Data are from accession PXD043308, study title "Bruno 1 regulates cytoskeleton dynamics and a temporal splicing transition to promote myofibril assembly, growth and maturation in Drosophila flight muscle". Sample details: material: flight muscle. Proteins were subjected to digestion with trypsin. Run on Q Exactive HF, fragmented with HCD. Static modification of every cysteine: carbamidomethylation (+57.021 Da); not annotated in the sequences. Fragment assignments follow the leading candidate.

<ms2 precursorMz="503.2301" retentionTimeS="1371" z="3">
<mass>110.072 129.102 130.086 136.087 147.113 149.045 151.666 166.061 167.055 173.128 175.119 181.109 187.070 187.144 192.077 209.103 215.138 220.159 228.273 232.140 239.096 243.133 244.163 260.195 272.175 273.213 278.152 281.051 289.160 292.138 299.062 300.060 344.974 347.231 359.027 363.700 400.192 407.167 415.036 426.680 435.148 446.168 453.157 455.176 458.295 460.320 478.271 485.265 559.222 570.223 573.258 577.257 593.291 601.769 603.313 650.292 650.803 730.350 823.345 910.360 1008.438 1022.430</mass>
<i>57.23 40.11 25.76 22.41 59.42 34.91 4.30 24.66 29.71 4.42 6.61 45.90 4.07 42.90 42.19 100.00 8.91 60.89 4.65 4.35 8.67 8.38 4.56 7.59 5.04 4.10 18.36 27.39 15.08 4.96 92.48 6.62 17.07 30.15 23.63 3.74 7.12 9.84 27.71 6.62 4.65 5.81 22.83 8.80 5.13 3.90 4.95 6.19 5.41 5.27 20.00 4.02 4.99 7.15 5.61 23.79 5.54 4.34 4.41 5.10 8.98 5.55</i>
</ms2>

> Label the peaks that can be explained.
147.113	y1
278.152	y2
478.271	y4
593.291	y5
730.350	y6
1008.438	y8
573.258	y9++
601.769	y10++
650.292	y11++
209.103	b2
559.222	b10++
129.102	y1-H2O
130.086	y1-NH3
181.109	a2
292.138	int HPG
407.167	int PGHD
110.072	immonium H

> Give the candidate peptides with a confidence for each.
#1 AHPGHDYHDSIMK (very high)

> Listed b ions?
b2 and b10.